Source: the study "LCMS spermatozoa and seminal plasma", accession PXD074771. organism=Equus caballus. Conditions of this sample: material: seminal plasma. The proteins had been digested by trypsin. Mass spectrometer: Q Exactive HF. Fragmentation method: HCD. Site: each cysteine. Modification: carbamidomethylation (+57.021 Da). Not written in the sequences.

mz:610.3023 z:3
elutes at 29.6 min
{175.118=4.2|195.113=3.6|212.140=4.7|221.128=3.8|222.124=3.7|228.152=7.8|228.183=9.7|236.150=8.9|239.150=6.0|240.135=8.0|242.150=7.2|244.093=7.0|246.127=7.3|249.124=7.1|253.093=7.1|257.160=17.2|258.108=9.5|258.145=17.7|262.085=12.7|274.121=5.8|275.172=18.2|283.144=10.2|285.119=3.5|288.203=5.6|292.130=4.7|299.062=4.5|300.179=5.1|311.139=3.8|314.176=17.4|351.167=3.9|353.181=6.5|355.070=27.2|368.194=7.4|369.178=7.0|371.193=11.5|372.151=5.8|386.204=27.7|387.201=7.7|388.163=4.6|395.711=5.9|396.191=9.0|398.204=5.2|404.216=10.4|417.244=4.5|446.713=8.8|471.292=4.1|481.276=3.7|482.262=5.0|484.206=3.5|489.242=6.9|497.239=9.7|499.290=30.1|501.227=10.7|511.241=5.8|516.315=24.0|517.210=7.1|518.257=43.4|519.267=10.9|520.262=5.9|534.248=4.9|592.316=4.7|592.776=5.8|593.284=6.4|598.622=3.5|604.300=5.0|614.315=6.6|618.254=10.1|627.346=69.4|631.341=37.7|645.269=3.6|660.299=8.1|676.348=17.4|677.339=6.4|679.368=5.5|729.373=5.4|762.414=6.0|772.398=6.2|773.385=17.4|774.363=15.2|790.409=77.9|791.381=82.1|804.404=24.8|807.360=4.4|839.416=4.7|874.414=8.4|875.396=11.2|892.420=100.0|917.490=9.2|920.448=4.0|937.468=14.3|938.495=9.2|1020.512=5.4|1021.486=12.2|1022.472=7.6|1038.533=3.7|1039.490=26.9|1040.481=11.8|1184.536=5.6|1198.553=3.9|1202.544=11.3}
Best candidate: KQEIQYFTCLNEQK, 0.99
Modified residues: only the fixed ones; Calculated monoisotopic mass: 1827.8825 Da; Mass error: +1.4 ppm; Explained intensity: 74%; Cleavages seen: 11 of 13; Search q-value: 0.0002; Precursor neutral mass: 1827.885 Da; Order not shown by the fragments: K1-Q2, Q13-K14
Ions assigned:
892.420: y7
791.381: y6
790.409: b6
627.346: b5
518.257: y4
631.341: y5
499.290: b4
386.204: b3
1039.490: y8
275.172: y2
258.145: y2-NH3
773.385: b6-NH3
314.176: b5^2
257.160: b2
937.468: b7
262.085: internal TC
1021.486: b8-NH3
371.193: internal QEI
1202.544: y9
875.396: y7-NH3
501.227: y4-NH3
404.216: y3
283.144: internal YF-CO
258.108: internal QE
396.191: y6^2
446.713: y7^2
874.414: y7-H2O
240.135: b2-NH3
387.201: b6-NH3^2
1022.472: y8-NH3
368.194: b3-H2O
246.127: internal CL-CO
242.150: internal IQ
249.124: internal FT
517.210: internal CLNE
244.093: internal NE
369.178: b3-NH3
614.315: y5-NH3
353.181: internal QEI-H2O
772.398: b6-H2O
239.150: b2-H2O
762.414: a6
395.711: b6^2
592.776: y9-H2O^2
274.121: internal CL
511.241: y8-H2O^2
372.151: internal NEQ
1184.536: y9-H2O
1020.512: b8-H2O
604.300: precursor-H2O^3
482.262: b4-NH3
292.130: internal QY
388.163: internal CLN
471.292: a4
920.448: b7-NH3
1198.553: b9
311.139: internal YF
221.128: internal FT-CO
1038.533: b8
481.276: b4-H2O